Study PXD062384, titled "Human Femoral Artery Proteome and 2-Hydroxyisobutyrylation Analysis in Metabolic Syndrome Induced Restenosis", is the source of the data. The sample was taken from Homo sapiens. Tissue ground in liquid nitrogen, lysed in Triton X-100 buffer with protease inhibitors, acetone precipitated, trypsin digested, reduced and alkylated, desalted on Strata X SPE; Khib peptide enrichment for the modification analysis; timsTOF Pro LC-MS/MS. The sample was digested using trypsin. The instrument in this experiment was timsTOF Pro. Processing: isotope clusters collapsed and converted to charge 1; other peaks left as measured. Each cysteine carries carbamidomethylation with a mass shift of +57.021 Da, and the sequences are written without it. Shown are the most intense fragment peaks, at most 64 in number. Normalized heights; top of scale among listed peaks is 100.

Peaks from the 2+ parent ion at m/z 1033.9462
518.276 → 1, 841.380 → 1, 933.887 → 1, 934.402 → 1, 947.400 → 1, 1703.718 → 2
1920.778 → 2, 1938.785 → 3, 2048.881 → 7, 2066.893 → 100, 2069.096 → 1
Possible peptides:
1. TVYFAEEVQCEGNSFHK with a sodium ion in place of a proton (+21.982 Da); the site is not settled: 40%
2. other: 60%
Measured neutral mass: 2065.878 Da
Ion assignments: 2066.893 parent | 1703.718 y14 | 1920.778 b16 | 933.887 y15++ | 518.276 y4